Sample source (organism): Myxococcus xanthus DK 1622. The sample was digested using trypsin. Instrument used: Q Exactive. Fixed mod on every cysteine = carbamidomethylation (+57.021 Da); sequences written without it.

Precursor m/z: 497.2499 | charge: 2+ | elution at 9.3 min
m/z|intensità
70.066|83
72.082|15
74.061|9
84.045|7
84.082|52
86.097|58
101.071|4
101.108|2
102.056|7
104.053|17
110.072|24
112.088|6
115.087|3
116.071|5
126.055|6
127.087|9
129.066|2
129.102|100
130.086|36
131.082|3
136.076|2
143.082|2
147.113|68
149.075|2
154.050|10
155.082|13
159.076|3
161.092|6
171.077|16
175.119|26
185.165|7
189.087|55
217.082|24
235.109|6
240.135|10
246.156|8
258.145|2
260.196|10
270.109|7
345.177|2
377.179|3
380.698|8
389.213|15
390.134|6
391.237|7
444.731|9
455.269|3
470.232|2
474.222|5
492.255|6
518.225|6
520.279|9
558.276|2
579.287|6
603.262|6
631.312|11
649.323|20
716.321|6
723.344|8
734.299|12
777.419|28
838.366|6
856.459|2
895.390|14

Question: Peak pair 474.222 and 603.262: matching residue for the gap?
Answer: Gap: 129.040 | Match: glutamate (E) | Residue mass: 129.043

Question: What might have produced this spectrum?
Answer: {"SEKEEMIK": 0.99}

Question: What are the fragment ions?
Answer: 84.045 [E-H2O immonium]; 84.082 [K-NH3 immonium]; 86.097 [L/I immonium]; 101.108 [K immonium]; 102.056 [E immonium]; 104.053 [M immonium]; 129.102 [y1-H2O]; 130.086 [y1-NH3]; 147.113 [y1]; 189.087 [a2]; 217.082 [b2]; 240.135 [EK-H2O internal]; 258.145 [EK internal]; 260.196 [y2]; 345.177 [b3]; 380.698 [y6-NH3²⁺]; 389.213 [y6²⁺]; 390.134 [EEM internal]; 391.237 [y3]; 444.731 [y7-H2O²⁺]; 474.222 [b4]; 518.225 [KEEM internal]; 520.279 [y4]; 603.262 [b5]; 631.312 [y5-H2O]; 649.323 [y5]; 734.299 [b6]; 777.419 [y6]

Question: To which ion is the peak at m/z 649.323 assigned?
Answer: Identity of m/z 649.323: y5 - the last 5 residues (EEMIK), charge 1+.

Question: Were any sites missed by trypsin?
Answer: Cleavage did not occur after K3; the total is 1.